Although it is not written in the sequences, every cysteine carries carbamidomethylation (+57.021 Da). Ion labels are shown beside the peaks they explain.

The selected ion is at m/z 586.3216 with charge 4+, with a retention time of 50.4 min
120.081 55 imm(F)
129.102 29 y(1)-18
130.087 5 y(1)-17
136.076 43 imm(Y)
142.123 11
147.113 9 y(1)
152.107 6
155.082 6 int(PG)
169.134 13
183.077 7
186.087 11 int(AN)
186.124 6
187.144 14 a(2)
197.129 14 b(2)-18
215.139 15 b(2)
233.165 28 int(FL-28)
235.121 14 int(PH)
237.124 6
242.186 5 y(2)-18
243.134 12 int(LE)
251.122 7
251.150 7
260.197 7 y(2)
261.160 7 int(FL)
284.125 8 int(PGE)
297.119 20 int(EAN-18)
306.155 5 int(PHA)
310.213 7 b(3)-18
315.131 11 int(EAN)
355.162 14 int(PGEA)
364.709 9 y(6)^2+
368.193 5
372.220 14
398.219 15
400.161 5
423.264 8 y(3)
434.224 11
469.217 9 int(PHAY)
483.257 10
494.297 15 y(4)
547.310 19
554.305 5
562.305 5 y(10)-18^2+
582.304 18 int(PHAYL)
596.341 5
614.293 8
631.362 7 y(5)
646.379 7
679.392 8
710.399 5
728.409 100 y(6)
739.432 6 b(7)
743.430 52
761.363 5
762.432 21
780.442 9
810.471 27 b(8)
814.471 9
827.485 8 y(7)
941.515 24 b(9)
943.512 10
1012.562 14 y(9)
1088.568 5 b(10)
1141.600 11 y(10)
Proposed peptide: LTLKPGEAMFLEANVPHAYLK [99%]
Modifications: none
Intensity explained: 68%
Backbone bonds with an ion: 14 of 20
Measured neutral mass: 2341.257 Da
Stretches of unproven order: L1-T2, L3-E7, A13-N14

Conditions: The sample derives from Homo sapiens. Ion dissociation was performed by HCD.